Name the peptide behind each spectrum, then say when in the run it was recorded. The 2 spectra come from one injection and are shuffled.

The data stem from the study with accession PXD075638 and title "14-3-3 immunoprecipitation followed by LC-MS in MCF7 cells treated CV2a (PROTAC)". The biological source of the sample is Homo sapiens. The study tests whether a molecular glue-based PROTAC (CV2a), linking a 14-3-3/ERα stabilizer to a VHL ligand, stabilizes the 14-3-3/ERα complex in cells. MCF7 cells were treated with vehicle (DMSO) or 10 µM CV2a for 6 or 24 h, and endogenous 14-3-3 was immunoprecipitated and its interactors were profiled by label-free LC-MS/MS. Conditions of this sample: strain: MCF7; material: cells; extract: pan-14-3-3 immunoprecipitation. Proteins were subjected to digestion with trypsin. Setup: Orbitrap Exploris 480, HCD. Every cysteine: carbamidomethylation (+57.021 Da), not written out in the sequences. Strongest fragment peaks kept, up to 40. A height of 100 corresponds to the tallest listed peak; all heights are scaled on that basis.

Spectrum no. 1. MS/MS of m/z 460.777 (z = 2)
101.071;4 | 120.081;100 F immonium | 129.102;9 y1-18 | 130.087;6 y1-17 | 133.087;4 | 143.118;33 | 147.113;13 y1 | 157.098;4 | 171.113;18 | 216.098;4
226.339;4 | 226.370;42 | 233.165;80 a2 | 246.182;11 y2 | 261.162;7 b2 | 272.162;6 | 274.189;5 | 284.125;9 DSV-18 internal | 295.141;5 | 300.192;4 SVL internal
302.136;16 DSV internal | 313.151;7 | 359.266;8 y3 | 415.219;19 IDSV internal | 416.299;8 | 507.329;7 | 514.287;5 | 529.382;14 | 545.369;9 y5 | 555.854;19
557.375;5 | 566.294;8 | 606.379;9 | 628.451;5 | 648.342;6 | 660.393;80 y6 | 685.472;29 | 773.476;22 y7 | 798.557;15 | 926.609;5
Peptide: FIDSVLVK 99%
Recorded at 46.4 min

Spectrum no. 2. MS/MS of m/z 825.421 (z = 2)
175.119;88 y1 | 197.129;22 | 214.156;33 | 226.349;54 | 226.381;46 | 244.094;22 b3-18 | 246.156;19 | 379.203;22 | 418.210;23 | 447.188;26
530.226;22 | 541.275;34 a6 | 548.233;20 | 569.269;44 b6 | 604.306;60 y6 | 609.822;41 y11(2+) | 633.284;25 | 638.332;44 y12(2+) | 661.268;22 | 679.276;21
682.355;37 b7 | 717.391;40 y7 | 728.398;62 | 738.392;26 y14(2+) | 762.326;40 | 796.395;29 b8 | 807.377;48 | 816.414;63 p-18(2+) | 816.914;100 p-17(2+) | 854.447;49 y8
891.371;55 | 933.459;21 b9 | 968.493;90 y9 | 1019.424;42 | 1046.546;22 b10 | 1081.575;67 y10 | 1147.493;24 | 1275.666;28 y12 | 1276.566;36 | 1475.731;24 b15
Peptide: SSSLGHLNHLGGSLDR 99%
Recorded at 25.2 min